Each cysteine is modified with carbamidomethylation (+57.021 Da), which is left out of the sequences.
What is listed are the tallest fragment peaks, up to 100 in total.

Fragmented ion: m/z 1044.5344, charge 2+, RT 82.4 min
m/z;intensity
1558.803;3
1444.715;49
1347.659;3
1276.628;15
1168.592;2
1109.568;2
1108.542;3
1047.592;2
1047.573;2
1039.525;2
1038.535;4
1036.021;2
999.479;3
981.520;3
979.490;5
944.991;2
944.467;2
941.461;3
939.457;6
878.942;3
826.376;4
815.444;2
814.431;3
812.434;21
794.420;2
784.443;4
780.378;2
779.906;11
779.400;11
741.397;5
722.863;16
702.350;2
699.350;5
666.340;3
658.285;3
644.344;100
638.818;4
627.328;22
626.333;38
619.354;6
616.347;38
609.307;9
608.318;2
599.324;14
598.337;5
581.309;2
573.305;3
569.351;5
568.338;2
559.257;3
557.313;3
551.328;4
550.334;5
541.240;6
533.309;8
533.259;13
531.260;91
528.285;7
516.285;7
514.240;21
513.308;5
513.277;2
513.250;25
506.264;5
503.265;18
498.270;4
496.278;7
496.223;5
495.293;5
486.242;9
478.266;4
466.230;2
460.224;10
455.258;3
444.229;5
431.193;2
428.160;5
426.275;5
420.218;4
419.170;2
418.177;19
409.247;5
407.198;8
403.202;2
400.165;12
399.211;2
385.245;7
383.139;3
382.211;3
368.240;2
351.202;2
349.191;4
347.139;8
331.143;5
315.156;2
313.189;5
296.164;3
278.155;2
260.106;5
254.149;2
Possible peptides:
- LSMQALPAPAESLCIVEMK (confidence 0.99)
Chemical formula: C90H154N22O28S3; Theoretical neutral mass: 2087.0465 Da; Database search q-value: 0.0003
Annotated peaks: y2 = 278.155, y3 = 407.198, y4 = 506.264, y5 = 619.354, y8 = 979.490, y9 = 1108.542, y11 = 1276.628, y11²⁺ = 638.818, y12 = 1347.659, y13 = 1444.715, y13²⁺ = 722.863, y14²⁺ = 779.400, y16²⁺ = 878.942, y17²⁺ = 944.467, b4 = 460.224, b5 = 531.260, b6 = 644.344, b7 = 741.397, b8 = 812.434, b11 = 1109.568, b5-H2O = 513.250, b5-NH3 = 514.240, b6-H2O = 626.333, b6-NH3 = 627.328, b8-H2O = 794.420, a5 = 503.265, a6 = 616.347, a8 = 784.443, precursor-NH3²⁺ = 1036.021, internal MQ = 260.106, internal QAL = 313.189, internal MQA = 331.143, internal SMQ = 347.139, internal SMQA = 418.177, internal MQAL = 444.229, internal PAPAE = 466.230, internal PAESLC = 658.285, y14²⁺ isotope = 779.906

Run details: The sample originates from Adineta vaga. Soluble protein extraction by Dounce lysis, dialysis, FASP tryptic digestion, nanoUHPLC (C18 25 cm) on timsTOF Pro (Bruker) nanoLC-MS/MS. Sample details: material: whole animal soluble protein extract. Digestion enzyme: trypsin. Instrument | timsTOF Pro.